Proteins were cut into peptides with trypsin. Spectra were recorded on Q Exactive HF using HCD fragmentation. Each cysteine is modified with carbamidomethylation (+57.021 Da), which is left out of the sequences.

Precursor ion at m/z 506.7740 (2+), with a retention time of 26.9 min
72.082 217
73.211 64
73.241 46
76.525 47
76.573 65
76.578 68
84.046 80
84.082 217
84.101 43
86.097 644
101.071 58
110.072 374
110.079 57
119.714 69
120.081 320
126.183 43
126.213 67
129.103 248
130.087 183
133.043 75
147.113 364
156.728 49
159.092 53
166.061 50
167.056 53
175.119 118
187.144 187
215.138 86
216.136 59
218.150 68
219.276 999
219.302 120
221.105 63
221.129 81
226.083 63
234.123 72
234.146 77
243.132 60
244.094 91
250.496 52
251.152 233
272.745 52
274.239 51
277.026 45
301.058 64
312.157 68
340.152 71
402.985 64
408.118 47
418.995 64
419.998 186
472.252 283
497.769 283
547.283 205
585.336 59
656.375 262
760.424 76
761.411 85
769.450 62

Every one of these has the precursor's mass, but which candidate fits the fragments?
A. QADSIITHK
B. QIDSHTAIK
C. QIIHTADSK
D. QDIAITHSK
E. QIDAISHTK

Answer: D (QDIAITHSK).

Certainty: high, 99%
Ion assignments: 84.046 (imm Q-NH3), 84.082 (imm K-NH3), 86.097 (imm L/I), 101.071 (a(1)), 110.072 (imm H), 129.103 (y(1)-H2O), 130.087 (y(1)-NH3), 147.113 (y(1)), 216.136 (y(2)-H2O), 226.083 (b(2)-H2O), 234.146 (y(2)), 244.094 (b(2)), 340.152 (b(3)-NH3), 472.252 (y(4)), 497.769 (p-H2O 2+), 585.336 (y(5)), 656.375 (y(6)), 769.450 (y(7))